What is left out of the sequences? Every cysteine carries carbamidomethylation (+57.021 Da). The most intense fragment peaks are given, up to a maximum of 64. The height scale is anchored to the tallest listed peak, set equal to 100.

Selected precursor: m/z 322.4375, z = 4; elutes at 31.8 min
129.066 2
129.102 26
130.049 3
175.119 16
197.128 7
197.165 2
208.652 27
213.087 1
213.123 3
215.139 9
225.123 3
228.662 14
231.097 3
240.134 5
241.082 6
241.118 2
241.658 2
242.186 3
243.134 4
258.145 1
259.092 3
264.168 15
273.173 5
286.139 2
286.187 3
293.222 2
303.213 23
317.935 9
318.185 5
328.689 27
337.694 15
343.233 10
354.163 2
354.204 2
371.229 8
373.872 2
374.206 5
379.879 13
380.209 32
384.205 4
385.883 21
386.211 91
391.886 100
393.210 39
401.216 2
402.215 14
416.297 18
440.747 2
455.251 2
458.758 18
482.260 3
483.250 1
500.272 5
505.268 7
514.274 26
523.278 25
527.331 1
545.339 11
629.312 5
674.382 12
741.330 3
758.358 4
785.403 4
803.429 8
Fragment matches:
| m/z | ion |
|---|---|
| 175.119 | y1 |
| 208.652 | y3^2 |
| 215.139 | int. EL-CO |
| 225.123 | int. EL-H2O |
| 231.097 | int. EE-CO |
| 240.134 | int. KE-H2O |
| 241.082 | int. EE-H2O |
| 242.186 | b2 |
| 243.134 | int. EL |
| 258.145 | int. KE |
| 259.092 | int. EE |
| 264.168 | y4-H2O^2 |
| 273.173 | y4^2 |
| 286.187 | y2-NH3 |
| 303.213 | y2 |
| 317.935 | precursor-H2O^4 |
| 318.185 | precursor-H2O^4 M+1 |
| 328.689 | y5-H2O^2 |
| 337.694 | y5^2 |
| 343.233 | a3 |
| 354.204 | b3-NH3 |
| 371.229 | b3 |
| 391.886 | y9^3 |
| 393.210 | y6-H2O^2 |
| 402.215 | y6^2 |
| 416.297 | y3 |
| 458.758 | y7^2 |
| 500.272 | int. KELE |
| 514.274 | y8-H2O^2 |
| 523.278 | y8^2 |
| 527.331 | y4-H2O |
| 545.339 | y4 |
| 674.382 | y5 |
| 803.429 | y6 |
Match: IKELEEELKR (prob. 0.99)
Mods: none; Formula: C56H99N15O19; Intensity explained: 64%; Bond coverage: 9 of 9; Source protein: C-Jun-amino-terminal kinase-interacting protein 3 (MAPK8IP3, Q9UPT6); Residues: 476-485; Taxon: Homo sapiens; Observed mass: 1285.721 Da

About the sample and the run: Sample from Homo sapiens. For digestion, trypsin was used. The data were collected using HCD fragmentation.